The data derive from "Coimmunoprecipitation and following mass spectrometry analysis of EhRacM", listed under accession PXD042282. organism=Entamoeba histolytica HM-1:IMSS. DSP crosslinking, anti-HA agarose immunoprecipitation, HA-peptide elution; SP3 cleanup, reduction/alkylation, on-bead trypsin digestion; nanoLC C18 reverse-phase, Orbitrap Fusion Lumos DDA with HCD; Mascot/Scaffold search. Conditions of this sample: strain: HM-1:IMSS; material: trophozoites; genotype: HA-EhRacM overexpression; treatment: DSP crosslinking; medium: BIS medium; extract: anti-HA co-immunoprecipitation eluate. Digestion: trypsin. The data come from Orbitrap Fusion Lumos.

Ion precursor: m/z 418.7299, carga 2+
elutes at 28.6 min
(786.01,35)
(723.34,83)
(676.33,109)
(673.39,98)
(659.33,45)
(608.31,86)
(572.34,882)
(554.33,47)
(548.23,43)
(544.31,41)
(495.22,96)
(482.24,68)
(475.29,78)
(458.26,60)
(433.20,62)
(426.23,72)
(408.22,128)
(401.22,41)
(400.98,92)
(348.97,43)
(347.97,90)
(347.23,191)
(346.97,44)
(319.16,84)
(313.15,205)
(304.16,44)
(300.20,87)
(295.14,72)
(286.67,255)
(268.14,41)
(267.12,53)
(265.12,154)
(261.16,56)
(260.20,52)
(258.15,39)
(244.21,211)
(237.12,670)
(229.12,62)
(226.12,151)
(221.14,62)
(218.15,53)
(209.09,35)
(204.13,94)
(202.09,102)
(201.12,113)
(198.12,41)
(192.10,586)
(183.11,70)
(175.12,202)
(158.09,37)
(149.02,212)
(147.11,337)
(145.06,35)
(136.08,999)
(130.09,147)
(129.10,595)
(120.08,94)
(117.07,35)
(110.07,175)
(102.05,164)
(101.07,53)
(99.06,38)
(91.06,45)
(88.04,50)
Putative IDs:
  YTPQSIK, probability 0.99
Modified residues: none | Error: +1.5 ppm | Matched intensity: 58% | Taxon: Entamoeba histolytica | Precursor neutral mass: 835.445 Da | Order not shown by the fragments: none
Fragment annotation: y(1) +K (147.11), y(2) +I (260.20), y(3) +S (347.23), y(4) +Q (475.29), y(5) +P (572.34), y(5)^2+ (286.67), y(6) +T (673.39), b(2) +YT (265.12), y(1)-H2O (129.10), y(1)-NH3 (130.09), y(4)-NH3 (458.26), y(5)-H2O (554.33), a(2) (237.12), int SI-H2O (183.11), int PQ-CO (198.12), int SI (201.12), int PQ (226.12), int PQS-H2O (295.14), int PQS (313.15), int PQSI (426.23), imm(Q) (101.07), imm(Y) (136.08)